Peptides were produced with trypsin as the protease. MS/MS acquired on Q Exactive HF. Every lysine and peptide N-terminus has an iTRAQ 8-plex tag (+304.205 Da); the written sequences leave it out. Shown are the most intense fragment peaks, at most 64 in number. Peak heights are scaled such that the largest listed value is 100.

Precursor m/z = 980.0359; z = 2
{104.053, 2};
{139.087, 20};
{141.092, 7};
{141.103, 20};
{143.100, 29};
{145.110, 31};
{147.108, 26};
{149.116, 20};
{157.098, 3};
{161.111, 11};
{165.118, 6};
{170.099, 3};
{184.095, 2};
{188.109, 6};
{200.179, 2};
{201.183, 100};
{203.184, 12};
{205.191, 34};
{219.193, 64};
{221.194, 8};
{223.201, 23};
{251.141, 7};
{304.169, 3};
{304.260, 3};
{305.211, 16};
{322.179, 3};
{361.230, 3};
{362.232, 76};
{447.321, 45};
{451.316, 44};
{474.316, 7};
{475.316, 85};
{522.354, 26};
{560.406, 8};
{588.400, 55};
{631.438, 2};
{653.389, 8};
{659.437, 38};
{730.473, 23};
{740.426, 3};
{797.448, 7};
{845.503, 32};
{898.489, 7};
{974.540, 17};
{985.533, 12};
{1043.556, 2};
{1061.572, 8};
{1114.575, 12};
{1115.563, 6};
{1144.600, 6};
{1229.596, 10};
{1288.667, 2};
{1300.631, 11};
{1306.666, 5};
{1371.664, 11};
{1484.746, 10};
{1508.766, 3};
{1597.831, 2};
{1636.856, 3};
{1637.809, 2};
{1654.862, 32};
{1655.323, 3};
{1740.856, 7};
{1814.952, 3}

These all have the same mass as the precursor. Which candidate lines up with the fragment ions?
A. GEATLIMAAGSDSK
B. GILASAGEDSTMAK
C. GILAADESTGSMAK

It is C, GILAADESTGSMAK. b and y ions with a match: 5 for A, 13 for B and 23 for C.

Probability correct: 0.99
Annotation: [(475.316, "b2"), (362.232, "b1"), (588.400, "b3"), (447.321, "a2"), (451.316, "y1"), (659.437, "b4"), (845.503, "b6"), (522.354, "y2"), (730.473, "b5"), (974.540, "b7"), (305.211, "intact tag"), (1114.575, "y8"), (985.533, "y7"), (1300.631, "y10"), (1371.664, "y11"), (1484.746, "y12"), (1229.596, "y9"), (653.389, "y3"), (1061.572, "b8"), (560.406, "a3"), (898.489, "y6"), (797.448, "y5"), (1144.600, "b9-H2O"), (1306.666, "b11"), (1508.766, "b13"), (740.426, "y4"), (1288.667, "b11-H2O"), (631.438, "a4"), (104.053, "imm(M)"), (1597.831, "y13"), (1043.556, "b8-H2O")]